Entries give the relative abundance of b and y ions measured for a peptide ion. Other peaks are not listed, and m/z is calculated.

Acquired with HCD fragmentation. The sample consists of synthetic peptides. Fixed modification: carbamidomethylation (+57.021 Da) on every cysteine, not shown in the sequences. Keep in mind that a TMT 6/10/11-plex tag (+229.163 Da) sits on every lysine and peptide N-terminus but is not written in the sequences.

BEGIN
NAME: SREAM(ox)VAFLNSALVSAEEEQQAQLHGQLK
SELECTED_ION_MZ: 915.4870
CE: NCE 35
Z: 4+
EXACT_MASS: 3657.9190
376.276/57 [y1]
406.253/24 [y5(2+)]
410.713/4 [b5(2+)]
460.247/6 [b6(2+)]
462.795/4 [y6(2+)]
489.360/29 [y2]
495.766/26 [b7(2+)]
526.824/3 [y7(2+)]
562.343/7 [y8(2+)]
569.300/43 [b8(2+)]
602.346/6 [b3]
617.418/16 [y3]
625.842/29 [b9(2+)]
673.383/5 [b4]
674.440/100 [y4]
682.863/44 [b10(2+)]
690.401/7 [y10(2+)]
726.379/49 [b11(2+)]
754.923/16 [y11(2+)]
761.898/78 [b12(2+)]
811.499/86 [y5]
818.440/56 [b13(2+)]
819.444/38 [y12(2+)]
867.974/23 [b14(2+)]
911.490/24 [b15(2+)]
919.487/24 [b6]
924.583/42 [y6]
963.000/48 [y15(2+)]
990.524/11 [b7]
1011.530/8 [b17(2+)]
1012.534/31 [y16(2+)]
1052.641/24 [y7]
1069.076/17 [y17(2+)]
1104.595/6 [y18(2+)]
1123.678/29 [y8]
1137.592/15 [b8]
1140.573/6 [b19(2+)]
1204.602/6 [b20(2+)]
1205.132/8 [y20(2+)]
1250.677/8 [b9]
1261.674/5 [y21(2+)]
1364.719/5 [b10]
1379.796/5 [y10]
1522.789/5 [b12]
END

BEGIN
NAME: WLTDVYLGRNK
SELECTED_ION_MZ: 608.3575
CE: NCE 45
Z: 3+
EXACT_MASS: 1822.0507
323.714/1 [y3(2+)]
352.224/3 [y4(2+)]
376.276/20 [y1]
408.766/3 [y5(2+)]
416.250/37 [b1]
490.319/25 [y2]
529.334/18 [b2]
539.832/20 [y7(2+)]
597.346/2 [y8(2+)]
630.381/10 [b3]
647.869/3 [y9(2+)]
667.377/1 [b9(2+)]
703.441/5 [y4]
704.411/7 [y10(2+)]
745.408/100 [b4]
816.525/7 [y5]
844.477/21 [b5]
979.589/8 [y6]
1007.540/7 [b6]
1078.657/8 [y7]
1120.624/2 [b7]
1177.646/2 [b8]
1193.684/4 [y8]
1294.732/6 [y9]
1407.816/4 [y10]
END

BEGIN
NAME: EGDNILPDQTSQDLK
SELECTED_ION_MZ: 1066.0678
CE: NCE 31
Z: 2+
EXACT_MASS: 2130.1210
359.213/10 [b1]
376.276/20 [y1]
416.234/1 [b2]
489.360/54 [y2]
531.261/53 [b3]
604.387/8 [y3]
630.835/1 [y9(2+)]
645.304/20 [b4]
732.445/4 [y4]
758.388/49 [b5]
819.477/10 [y5]
871.472/100 [b6]
920.525/9 [y6]
1048.584/35 [y7]
1083.552/31 [b8]
1163.611/4 [y8]
1211.611/3 [b9]
1260.663/96 [y9]
1312.658/3 [b10]
1373.747/23 [y10]
1486.831/4 [y11]
1527.749/2 [b12]
1600.874/22 [y12]
1642.776/21 [b13]
1755.860/4 [b14]
1772.923/3 [y14]
END

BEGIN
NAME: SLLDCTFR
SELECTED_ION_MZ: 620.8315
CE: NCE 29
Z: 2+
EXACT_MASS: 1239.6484
175.119/25 [y1]
317.202/14 [b1]
322.187/3 [y2]
430.286/9 [b2]
543.370/10 [b3]
583.266/98 [y4]
658.397/100 [b4]
698.293/8 [y5]
811.377/10 [y6]
818.428/12 [b5]
919.476/26 [b6]
924.461/10 [y7]
1066.544/13 [b7]
END

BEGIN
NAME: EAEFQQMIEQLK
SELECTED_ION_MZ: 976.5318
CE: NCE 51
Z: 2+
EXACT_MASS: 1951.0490
359.213/100 [b1]
376.276/21 [y1]
430.250/58 [b2]
489.360/8 [y2]
559.292/91 [b3]
617.418/2 [y3]
706.361/25 [b4]
746.461/1 [y4]
834.419/20 [b5]
962.478/8 [b6]
END

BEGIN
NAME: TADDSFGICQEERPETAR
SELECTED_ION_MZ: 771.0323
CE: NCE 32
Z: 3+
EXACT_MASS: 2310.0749
175.119/67 [y1]
347.204/33 [y3]
365.204/67 [y6(2+)]
429.725/33 [y7(2+)]
517.282/33 [b3]
573.299/33 [y5]
632.309/67 [b4]
840.394/100 [y14(2+)]
897.907/33 [y15(2+)]
923.431/33 [b7]
END

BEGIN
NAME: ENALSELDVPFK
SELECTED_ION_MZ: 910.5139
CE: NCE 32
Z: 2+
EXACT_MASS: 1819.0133
359.213/18 [b1]
376.276/28 [y1]
473.256/14 [b2]
523.344/4 [y2]
544.293/26 [b3]
620.397/100 [y3]
657.377/25 [b4]
719.465/46 [y4]
744.409/10 [b5]
834.492/9 [y5]
873.452/14 [b6]
947.576/6 [y6]
986.536/6 [b7]
1076.619/3 [y7]
1101.562/39 [b8]
1163.651/7 [y8]
1200.631/18 [b9]
1276.735/3 [y9]
1347.772/1 [y10]
1444.752/2 [b11]
1461.815/2 [y11]
END

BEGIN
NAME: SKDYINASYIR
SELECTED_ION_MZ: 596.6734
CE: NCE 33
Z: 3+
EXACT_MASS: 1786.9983
175.119/27 [y1]
317.202/2 [b1]
337.734/3 [b2(2+)]
395.247/100 [b3(2+)]
476.779/23 [b4(2+)]
533.321/15 [b5(2+)]
538.298/4 [y4]
590.342/23 [b6(2+)]
609.336/4 [y5]
625.861/23 [b7(2+)]
669.377/36 [b8(2+)]
723.378/14 [y6]
736.409/7 [y10(2+)]
750.909/19 [b9(2+)]
807.451/14 [b10(2+)]
836.462/7 [y7]
999.526/25 [y8]
END

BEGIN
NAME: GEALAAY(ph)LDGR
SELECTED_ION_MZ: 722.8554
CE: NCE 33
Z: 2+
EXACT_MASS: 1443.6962
175.119/12 [y1]
232.140/100 [y2]
287.192/5 [b1]
347.167/4 [y3]
416.234/15 [b2]
460.251/2 [y4]
487.271/12 [b3]
600.355/15 [b4]
671.393/17 [b5]
703.281/2 [y5]
742.430/13 [b6]
774.318/5 [y6]
845.355/8 [y7]
958.439/6 [y8]
985.459/11 [b7]
1029.476/7 [y9]
1098.543/4 [b8]
1213.570/35 [b9]
1270.592/7 [b10]
END

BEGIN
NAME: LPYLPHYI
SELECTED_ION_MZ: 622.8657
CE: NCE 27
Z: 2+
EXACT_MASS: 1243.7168
295.165/10 [y2]
343.254/15 [b1]
432.224/5 [y3]
475.787/100 [b6(2+)]
529.277/25 [y4]
557.318/28 [b7(2+)]
603.370/11 [b3]
642.361/1 [y5]
716.454/59 [b4]
813.507/3 [b5]
902.477/4 [y7]
950.566/6 [b6]
END

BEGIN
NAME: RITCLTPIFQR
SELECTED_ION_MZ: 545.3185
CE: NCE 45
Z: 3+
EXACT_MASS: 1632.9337
175.119/100 [y1]
193.639/18 [b1(2+)]
300.705/10 [b3(2+)]
303.178/10 [y2]
330.695/4 [y5(2+)]
380.720/38 [b4(2+)]
381.219/13 [y6(2+)]
386.271/10 [b1]
437.263/15 [b5(2+)]
437.761/5 [y7(2+)]
450.246/35 [y3]
487.786/21 [b6(2+)]
536.313/10 [b7(2+)]
563.330/28 [y4]
600.403/11 [b3]
660.383/77 [y5]
761.430/12 [y6]
873.518/7 [b5]
874.515/7 [y7]
974.565/7 [b6]
1034.545/6 [y8]
1135.593/5 [y9]
END